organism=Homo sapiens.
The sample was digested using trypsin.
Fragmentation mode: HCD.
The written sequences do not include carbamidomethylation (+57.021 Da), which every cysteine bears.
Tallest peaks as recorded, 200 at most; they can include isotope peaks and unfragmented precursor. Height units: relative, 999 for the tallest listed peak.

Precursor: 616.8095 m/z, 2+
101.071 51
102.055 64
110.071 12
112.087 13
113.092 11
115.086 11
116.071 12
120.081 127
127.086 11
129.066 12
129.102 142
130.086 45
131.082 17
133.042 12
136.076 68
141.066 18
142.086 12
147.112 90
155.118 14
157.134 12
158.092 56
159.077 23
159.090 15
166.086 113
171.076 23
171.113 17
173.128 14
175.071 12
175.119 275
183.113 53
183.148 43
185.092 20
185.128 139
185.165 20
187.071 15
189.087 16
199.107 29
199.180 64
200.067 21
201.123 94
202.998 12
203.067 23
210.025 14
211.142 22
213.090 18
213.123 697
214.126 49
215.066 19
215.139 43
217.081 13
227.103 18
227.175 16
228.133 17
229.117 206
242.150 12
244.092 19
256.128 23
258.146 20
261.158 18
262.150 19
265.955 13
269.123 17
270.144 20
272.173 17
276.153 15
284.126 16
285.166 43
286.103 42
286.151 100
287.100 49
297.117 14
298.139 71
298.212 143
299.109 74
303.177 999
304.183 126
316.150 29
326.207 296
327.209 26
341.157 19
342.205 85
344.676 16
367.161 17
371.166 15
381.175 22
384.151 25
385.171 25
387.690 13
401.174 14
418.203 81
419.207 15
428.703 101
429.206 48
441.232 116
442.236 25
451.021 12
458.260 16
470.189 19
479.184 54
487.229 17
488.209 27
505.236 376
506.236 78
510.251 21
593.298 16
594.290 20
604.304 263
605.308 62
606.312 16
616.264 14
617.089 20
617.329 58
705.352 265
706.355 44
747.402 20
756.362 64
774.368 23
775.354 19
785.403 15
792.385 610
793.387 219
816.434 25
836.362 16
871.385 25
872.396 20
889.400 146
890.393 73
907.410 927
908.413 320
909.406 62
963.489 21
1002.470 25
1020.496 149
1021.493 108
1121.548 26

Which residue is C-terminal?
Residue: arginine (R).

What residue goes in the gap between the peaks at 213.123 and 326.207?
Gap: 113.084 | Match: leucine or isoleucine (L/I) | Residue mass: 113.084

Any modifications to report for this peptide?
Yes. The peptide carries the following: acetylation on the N-terminus.

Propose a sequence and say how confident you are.
(+42.01)-GIIDSTVSDQR - 99%

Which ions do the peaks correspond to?
Q immonium at 101.071, R-NH3 immonium at 112.087, y1-NH3 at 158.092, ST-H2O internal at 171.076, TV-CO internal at 173.128, DS-CO internal at 175.071, y1 at 175.119, TV-H2O internal at 183.113, a2 at 185.128, ST internal at 189.087, II-CO internal at 199.180, TV internal at 201.123, DS internal at 203.067, b2 at 213.123, b2 13C at 214.126, II internal at 227.175, ID internal at 229.117, DQ internal at 244.092, y2-H2O at 285.166, y2-NH3 at 286.151, IDS-H2O internal at 298.139, a3 at 298.212, y2 at 303.177, y2 13C at 304.183, IDS internal at 316.150, b3 at 326.207, b3 13C at 327.209, y7-H2O^2+ at 387.690, y3-NH3 at 401.174, y3 at 418.203, y3 13C at 419.207, b4 at 441.232, b4 13C at 442.236, y4-H2O at 487.229, y4-NH3 at 488.209, y4 at 505.236, y4 13C at 506.236, b5-H2O at 510.251, y5 at 604.304, y5 13C at 605.308, y5 13C2 at 606.312, y6 at 705.352, y6 13C at 706.355, y7-H2O at 774.368, y7-NH3 at 775.354, y7 at 792.385, y7 13C at 793.387, y8-H2O at 889.400, y8 at 907.410, y8 13C at 908.413, y9 at 1020.496, y9 13C at 1021.493

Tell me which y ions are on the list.
y1, y2, y3, y4, y5, y6, y7, y8 and y9.

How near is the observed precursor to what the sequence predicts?
m/z calculated: 616.8095. Resulting error: 0.0 ppm.

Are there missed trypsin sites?
No.

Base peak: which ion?
At m/z 303.177 the ion is y2, which denotes the last 2 residues (QR), charge 1+.